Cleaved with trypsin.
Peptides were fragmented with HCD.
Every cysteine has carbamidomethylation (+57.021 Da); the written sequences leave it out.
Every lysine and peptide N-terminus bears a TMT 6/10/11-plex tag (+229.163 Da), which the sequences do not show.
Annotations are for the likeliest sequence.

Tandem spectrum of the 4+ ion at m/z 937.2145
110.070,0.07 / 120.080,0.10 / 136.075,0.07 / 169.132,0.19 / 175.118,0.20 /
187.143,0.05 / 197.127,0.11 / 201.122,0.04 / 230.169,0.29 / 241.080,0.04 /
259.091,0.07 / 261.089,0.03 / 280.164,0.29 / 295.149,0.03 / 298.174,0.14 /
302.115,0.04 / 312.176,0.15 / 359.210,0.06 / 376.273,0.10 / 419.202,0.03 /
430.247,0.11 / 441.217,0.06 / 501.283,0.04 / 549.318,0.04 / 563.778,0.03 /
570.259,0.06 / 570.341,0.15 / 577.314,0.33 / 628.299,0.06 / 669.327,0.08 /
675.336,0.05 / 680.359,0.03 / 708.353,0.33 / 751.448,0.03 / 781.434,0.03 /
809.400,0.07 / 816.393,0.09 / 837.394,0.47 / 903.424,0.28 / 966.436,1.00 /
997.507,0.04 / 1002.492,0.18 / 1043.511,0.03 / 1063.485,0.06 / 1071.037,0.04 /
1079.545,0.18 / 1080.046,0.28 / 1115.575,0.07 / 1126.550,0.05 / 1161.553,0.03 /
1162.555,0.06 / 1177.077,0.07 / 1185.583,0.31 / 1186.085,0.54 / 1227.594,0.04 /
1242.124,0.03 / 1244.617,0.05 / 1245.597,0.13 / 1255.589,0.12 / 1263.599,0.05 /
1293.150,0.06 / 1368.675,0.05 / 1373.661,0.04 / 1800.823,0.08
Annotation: y1 = 175.118; y2 = 312.176; y3 = 441.217; y4 = 570.259; y5 = 669.327; y6 = 816.393; y7 = 903.424; y8 = 1002.492; y9 = 1115.575; y10 = 1244.617; y11 = 1373.661; y15 = 1800.823; y16^2 = 1079.545; y18^2 = 1185.583; y19^2 = 1242.124; b1 = 359.210; b2 = 430.247; b3 = 577.314; b4 = 708.353; b5 = 837.394; b6 = 966.436; b7 = 1063.485; b8 = 1162.555; b9 = 1263.599; y2-NH3 = 295.149; y10-NH3 = 1227.594; y16-NH3^2 = 1071.037; y18-NH3^2 = 1177.077; b9-H2O = 1245.597; a3 = 549.318; a4 = 680.359; a5 = 809.400; int PV-CO = 169.132; int PV = 197.127; int VT = 201.122; int EE-H2O = 241.080; int EE = 259.091; int ME = 261.089; int PVT-H2O = 280.164; int PVT = 298.174; int PDK = 570.341; int PDKPN = 781.434; imm. H = 110.070; imm. F = 120.080; cleaved tag = 230.169; y16^2 M+1 = 1080.046; y18^2 M+1 = 1186.085
Rank 1: EAFMEEPVTIPDKPNSEEEIVSFVEEHR (prob. 99%)
Calculated mass: 3744.8599 Da | Backbone bonds with an ion: 23 of 27 | Precursor neutral mass: 3744.829 Da | Cleavage: one end was not made by the enzyme